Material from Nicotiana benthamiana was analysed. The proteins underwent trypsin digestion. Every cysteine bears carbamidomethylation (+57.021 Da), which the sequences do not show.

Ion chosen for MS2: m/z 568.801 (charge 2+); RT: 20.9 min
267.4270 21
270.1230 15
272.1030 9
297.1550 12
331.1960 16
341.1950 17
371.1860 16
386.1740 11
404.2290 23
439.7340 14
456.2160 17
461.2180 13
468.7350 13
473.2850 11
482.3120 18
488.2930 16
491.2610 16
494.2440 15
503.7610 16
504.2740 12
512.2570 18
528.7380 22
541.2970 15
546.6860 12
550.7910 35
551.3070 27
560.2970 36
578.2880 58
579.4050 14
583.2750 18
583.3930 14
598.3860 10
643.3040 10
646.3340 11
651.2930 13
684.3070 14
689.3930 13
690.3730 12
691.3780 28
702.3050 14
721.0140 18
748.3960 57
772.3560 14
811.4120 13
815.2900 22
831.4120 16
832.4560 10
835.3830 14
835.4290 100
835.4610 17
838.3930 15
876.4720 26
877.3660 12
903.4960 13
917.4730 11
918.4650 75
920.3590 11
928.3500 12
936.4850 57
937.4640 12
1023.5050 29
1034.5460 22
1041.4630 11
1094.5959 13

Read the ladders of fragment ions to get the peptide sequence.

Precursor record: m/z 568.801 | charge 2+ | neutral mass 1135.587 Da.

Here is the y series, read from the C-terminus and starting from water plus a proton (19.018):
y 404.2290: +385.2112 = an unresolved gap
y 491.2610: +87.0320 = S
y 578.2880: +87.0270 = S
y 691.3780: +113.0900 = L/I
y 748.3960: +57.0180 = G
y 835.4290: +87.0330 = S
y 936.4850: +101.0560 = T
y 1023.5050: +87.0200 = S
Last y -> MH+ (whole peptide): 113.09 = L/I

Together the steps give LSTSGLSS[gap 385.2112], with each open stretch written as its mass. L = Leu or Ile.

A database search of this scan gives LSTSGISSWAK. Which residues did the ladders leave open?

385.2112 Da is WAK, whose residues add up to 385.211.
Total: 1135.587 Da calculated, 1135.587 Da from the precursor.

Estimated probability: 0.99
Peak labels:
  371.1860 b4-H2O
  404.2290 y3
  468.7350 y9++
  491.2610 y4
  512.2570 y10++
  541.2970 b6-H2O
  560.2970 parent-NH3++
  578.2880 y5
  646.3340 b7
  691.3780 y6
  748.3960 y7
  835.4290 y8
  918.4650 y9-H2O
  936.4850 y9
  1023.5050 y10